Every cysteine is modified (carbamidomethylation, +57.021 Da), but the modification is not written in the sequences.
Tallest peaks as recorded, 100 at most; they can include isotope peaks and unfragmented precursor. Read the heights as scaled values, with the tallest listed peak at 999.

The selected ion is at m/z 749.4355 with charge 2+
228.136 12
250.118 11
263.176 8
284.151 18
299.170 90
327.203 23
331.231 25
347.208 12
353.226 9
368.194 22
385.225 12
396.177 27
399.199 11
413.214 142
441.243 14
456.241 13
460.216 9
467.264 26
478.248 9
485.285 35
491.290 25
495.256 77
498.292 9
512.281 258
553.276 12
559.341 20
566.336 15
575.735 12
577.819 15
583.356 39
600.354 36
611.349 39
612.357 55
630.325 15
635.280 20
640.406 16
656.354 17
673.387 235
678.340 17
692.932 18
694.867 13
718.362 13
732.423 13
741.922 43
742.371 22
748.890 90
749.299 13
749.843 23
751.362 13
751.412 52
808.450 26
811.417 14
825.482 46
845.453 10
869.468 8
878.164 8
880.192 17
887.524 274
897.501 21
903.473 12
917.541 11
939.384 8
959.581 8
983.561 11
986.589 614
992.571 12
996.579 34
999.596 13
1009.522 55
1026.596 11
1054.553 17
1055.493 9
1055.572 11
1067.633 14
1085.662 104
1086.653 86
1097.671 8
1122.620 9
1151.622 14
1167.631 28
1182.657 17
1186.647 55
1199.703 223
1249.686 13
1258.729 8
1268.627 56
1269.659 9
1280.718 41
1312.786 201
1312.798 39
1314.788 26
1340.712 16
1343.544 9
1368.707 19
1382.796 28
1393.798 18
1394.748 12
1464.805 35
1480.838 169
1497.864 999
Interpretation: NALNVVK[hydroxyisobutyryl]NDLIAK
Confidence: probable, 90%
Mods: hydroxyisobutyrylation on K7
Chemical formula: C66H116N18O21
Backbone bonds with an ion: 10 of 12
Marked peaks:
331.231  y3
559.341  y5
673.387  y6
887.524  y7
986.589  y8
1085.662  y9
1199.703  y10
600.354  y10(2+)
1312.786  y11
299.170  b3
413.214  b4
512.281  b5
611.349  b6
825.482  b7
1054.553  b9
1167.631  b10
1280.718  b11
656.354  y6-17
485.285  y8-17(2+)
1067.633  y9-18
1182.657  y10-17
495.256  b5-17
808.450  b7-17
583.356  a6
1497.864  precursor
228.136  LN internal
327.203  LNV internal

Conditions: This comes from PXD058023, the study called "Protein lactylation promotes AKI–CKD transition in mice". Origin (species): Mus musculus. The sample: material: kidney. Protease for the digest: trypsin. The spectra were recorded on timsTOF Pro. Where isotope peaks gave a fragment's charge, it was converted to its singly charged m/z.